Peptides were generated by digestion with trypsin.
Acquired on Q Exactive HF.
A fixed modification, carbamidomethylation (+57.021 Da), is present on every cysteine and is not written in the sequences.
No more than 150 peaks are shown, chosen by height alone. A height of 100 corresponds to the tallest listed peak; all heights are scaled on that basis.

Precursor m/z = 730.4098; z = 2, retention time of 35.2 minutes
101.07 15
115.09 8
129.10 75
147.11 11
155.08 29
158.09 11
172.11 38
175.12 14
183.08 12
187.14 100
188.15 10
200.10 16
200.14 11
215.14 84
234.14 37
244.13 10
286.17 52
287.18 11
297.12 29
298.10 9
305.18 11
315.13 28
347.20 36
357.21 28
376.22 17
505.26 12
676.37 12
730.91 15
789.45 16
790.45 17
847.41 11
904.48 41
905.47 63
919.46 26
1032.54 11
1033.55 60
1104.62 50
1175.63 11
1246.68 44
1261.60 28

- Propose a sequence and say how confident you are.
  TLAAAKDITLDTAR, 99%

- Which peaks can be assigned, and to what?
  158.09: y1-17; 175.12: y1; 187.14: a2; 188.15: a2 isotope; 215.14: b2; 286.17: b3; 287.18: b3 isotope; 347.20: y3; 357.21: b4; 676.37: y6; 789.45: y7; 904.48: y8
Another precursor seems to contribute: QADLNANDIEAASK (2+, m/z 730.36): 147.11: y1; 200.10: b2; 234.14: y2; 305.18: y3; 315.13: b3; 376.22: y4; 505.26: y5; 847.41: y8